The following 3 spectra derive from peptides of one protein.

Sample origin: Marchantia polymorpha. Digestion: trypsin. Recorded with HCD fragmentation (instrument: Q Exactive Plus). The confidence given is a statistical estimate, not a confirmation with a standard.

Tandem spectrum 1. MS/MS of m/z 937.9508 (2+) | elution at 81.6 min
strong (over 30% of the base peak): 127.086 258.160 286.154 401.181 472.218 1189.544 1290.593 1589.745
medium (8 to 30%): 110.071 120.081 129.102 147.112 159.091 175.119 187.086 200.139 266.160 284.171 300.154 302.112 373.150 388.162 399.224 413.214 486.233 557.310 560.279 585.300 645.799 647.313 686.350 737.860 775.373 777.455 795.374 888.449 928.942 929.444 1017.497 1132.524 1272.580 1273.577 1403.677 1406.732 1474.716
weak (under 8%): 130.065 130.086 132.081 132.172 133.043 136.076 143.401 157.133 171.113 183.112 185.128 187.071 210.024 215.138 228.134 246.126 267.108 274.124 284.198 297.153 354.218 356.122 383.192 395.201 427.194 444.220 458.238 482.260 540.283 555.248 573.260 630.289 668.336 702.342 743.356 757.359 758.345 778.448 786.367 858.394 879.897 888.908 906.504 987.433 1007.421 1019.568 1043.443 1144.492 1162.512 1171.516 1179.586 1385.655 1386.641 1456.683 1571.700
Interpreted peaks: Imm-H at 110.071, Imm-F at 120.081, y1-H2O at 129.102, y1-NH3 at 130.086, y1 at 147.112, internal-AL-CO at 157.133, Imm-W at 159.091, internal-AL at 185.128, internal-DA at 187.071, internal-LT at 215.138, a2 at 258.160, y2-H2O at 266.160, internal-EH at 267.108, y2 at 284.171, b2 at 286.154, internal-DAL at 300.154, internal-WD at 302.112, internal-WDA at 373.150, y3-H2O at 395.201, b3 at 401.181, y3 at 413.214, a4 at 444.220, b4 at 472.218, internal-WDAL at 486.233, a5 at 557.310, y4 at 560.279, b5 at 585.300, y5-NH3 at 630.289, y11++ at 645.799, y5 at 647.313, b6-H2O at 668.336, b6 at 686.350, y12++ at 702.342, y13++ at 737.860, y6-H2O at 757.359, y6-NH3 at 758.345, y6 at 775.373, y14-H2O++ at 786.367, y14++ at 795.374, b8 at 858.394, y15-NH3++ at 879.897, y7 at 888.449, precursor-H2O++ at 928.942, precursor-H2O++ iso1 at 929.444, b9 at 987.433, y8 at 1017.497, y9 at 1132.524, y10 at 1189.544, y11-H2O at 1272.580, y11-NH3 at 1273.577, y11 at 1290.593, y12-H2O at 1385.655, y12-NH3 at 1386.641, y12 at 1403.677, y13 at 1474.716, y14 at 1589.745
Candidate: VWDALTGDELQSFEHK 99%

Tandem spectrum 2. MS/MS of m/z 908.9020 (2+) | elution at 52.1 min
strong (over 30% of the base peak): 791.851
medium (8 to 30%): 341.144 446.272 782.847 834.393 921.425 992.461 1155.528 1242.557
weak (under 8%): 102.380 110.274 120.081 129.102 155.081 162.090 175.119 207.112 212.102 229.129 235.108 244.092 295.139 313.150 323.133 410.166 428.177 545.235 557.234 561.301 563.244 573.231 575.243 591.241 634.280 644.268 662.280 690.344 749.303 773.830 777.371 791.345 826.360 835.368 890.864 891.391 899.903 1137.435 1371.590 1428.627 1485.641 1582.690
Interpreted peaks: Imm-F at 120.081, internal-PG at 155.081, y1 at 175.119, a2 at 207.112, internal-PGG at 212.102, b2 at 235.108, internal-GGE at 244.092, internal-PGGE at 341.144, internal-PGGES at 428.177, y4 at 446.272, b6-H2O at 557.234, y5 at 561.301, b6 at 575.243, internal-PGGESY at 591.241, a7 at 634.280, b7-H2O at 644.268, b7 at 662.280, y6 at 690.344, y7 at 777.371, y16-H2O++ at 782.847, y16++ at 791.851, y17-H2O++ at 826.360, y8 at 834.393, y17++ at 835.368, precursor-H2O++ at 899.903, y9 at 921.425, y10 at 992.461, y11 at 1155.528, y12 at 1242.557, y13 at 1371.590, y14 at 1428.627, y15 at 1485.641, y16 at 1582.690
Candidate: FSPGGESYASGSEDGTIR 99%

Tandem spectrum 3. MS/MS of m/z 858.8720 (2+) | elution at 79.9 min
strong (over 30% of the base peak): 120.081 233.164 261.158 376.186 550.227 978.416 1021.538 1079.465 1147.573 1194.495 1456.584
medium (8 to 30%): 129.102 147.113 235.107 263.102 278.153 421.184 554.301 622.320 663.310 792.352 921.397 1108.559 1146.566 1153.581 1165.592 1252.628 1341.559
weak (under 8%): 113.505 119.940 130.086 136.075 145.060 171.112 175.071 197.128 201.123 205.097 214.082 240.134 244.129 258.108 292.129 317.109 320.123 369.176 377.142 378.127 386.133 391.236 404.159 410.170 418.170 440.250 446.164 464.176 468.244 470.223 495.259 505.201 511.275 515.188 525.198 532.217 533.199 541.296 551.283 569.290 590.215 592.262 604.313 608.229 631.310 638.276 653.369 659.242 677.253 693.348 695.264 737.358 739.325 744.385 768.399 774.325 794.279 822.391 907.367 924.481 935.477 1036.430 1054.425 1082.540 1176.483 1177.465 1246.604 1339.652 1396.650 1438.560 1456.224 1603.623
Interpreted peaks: Imm-F at 120.081, y1-H2O at 129.102, y1-NH3 at 130.086, y1 at 147.113, a2 at 233.164, internal-FD-CO at 235.107, y2-NH3 at 244.129, b2 at 261.158, internal-FD at 263.102, b3 at 376.186, internal-DFD at 378.127, y3-NH3 at 404.159, internal-FDF at 410.170, y3 at 421.184, internal-FDFD at 525.198, y4-H2O at 532.217, y4-NH3 at 533.199, y4 at 550.227, b5 at 638.276, y5 at 663.310, b6 at 739.325, y6 at 792.352, b8-H2O at 907.367, y7 at 921.397, y8 at 978.416, b9-H2O at 1036.430, b9 at 1054.425, y9 at 1079.465, y10-H2O at 1176.483, y10-NH3 at 1177.465, y10 at 1194.495, y11 at 1341.559, b12-H2O at 1438.560, b12 at 1456.584
Candidate: LFDFDTGEEIEC[Carbamidomethyl]NK 99%

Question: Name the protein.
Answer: Serine-threonine kinase receptor-associated protein (AXG93_868s1270, A0A176VK06).

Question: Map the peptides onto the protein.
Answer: VWDALTGDELQSFEHK (87-102), LFDFDTGEEIECNK (253-266), FSPGGESYASGSEDGTIR (277-294).

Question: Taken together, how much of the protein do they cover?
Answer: 48 of its 342 residues (14%).